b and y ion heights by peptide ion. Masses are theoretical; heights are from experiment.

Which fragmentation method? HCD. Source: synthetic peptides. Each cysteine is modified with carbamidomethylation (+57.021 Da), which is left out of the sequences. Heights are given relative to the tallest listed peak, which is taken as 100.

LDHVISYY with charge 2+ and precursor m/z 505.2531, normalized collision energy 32
182.0812 (100) <y1>
333.1845 (1) <b6(2+)>
345.1445 (13) <y2>
366.1772 (61) <b3>
465.2456 (50) <b4>
578.3297 (19) <b5>
665.3617 (24) <b6>
828.4250 (7) <b7>

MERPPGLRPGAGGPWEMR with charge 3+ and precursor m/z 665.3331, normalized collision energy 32
175.1190 (23) <y1>
261.0904 (8) <b2>
306.1594 (69) <y2>
417.1915 (46) <b3>
469.2555 (31) <b8(2+)>
529.2478 (15) <y10(2+)>
638.8326 (15) <b13(2+)>
740.8775 (23) <y14(2+)>
780.3986 (23) <b15(2+)>
781.4025 (23) <b7>
789.4039 (100) <y15(2+)>
832.3770 (15) <y7>
844.9199 (77) <b16(2+)>
910.4402 (8) <b17(2+)>
1057.4884 (31) <y10>

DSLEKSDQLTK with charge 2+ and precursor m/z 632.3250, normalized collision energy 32
147.1128 (59) <y1>
203.0663 (45) <b2>
248.1605 (100) <y2>
316.1503 (31) <b3>
361.2445 (21) <y3>
410.2322 (17) <y7(2+)>
445.1929 (24) <b4>
452.2064 (7) <b8(2+)>
474.7535 (21) <y8(2+)>
489.3031 (34) <y4>
531.2955 (48) <y9(2+)>
559.2722 (7) <b10(2+)>
573.2878 (10) <b5>
574.8115 (62) <y10(2+)>
604.3301 (17) <y5>
660.3199 (10) <b6>
691.3621 (90) <y6>
775.3469 (21) <b7>
819.4570 (76) <y7>
903.4054 (24) <b8>
948.4996 (55) <y8>
1016.4895 (10) <b9>
1061.5837 (10) <y9>
1117.5371 (3) <b10>

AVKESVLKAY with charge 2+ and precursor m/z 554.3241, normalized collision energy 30
171.1128 (15) <b2>
182.0812 (19) <y1>
253.1183 (31) <y2>
258.1448 (2) <b5(2+)>
299.2078 (6) <b3>
381.2133 (25) <y3>
428.2504 (17) <b4>
463.7871 (37) <b9(2+)>
469.2713 (100) <y8(2+)>
494.2973 (12) <y4>
515.2824 (6) <b5>
518.8055 (10) <y9(2+)>
593.3657 (4) <y5>
614.3508 (13) <b6>
680.3978 (19) <y6>
727.4349 (25) <b7>
809.4404 (31) <y7>
855.5298 (13) <b8>
926.5670 (4) <b9>
937.5353 (29) <y8>

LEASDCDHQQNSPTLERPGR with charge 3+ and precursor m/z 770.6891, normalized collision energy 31
175.1190 (4) <y1>
243.1339 (61) <b2>
314.1711 (11) <b3>
329.1932 (14) <y3>
364.2141 (3) <y6(2+)>
463.2643 (8) <y8(2+)>
485.2943 (4) <y4>
506.7803 (5) <y9(2+)>
516.2300 (3) <b5>
563.8018 (13) <y10(2+)>
627.8311 (17) <y11(2+)>
676.2607 (3) <b6>
691.8604 (24) <y12(2+)>
693.2729 (3) <b12(2+)>
760.3898 (78) <y13(2+)>
817.9033 (15) <y14(2+)>
828.4686 (2) <y7>
897.9186 (25) <y15(2+)>
925.5214 (3) <y8>
928.3465 (2) <b8>
955.4321 (27) <y16(2+)>
991.4371 (8) <b17(2+)>
998.9481 (46) <y17(2+)>
1034.4667 (100) <y18(2+)>
1056.4052 (3) <b9>
1098.9880 (29) <y19(2+)>

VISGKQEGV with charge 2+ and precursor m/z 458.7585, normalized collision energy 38
118.0863 (19) <y1>
175.1077 (38) <y2>
213.1598 (48) <b2>
300.1918 (3) <b3>
304.1503 (3) <y3>
432.2089 (24) <y4>
560.3038 (28) <y5>
613.3668 (4) <b6>
617.3253 (26) <y6>
704.3574 (100) <y7>
799.4308 (6) <b8>
817.4414 (9) <y8>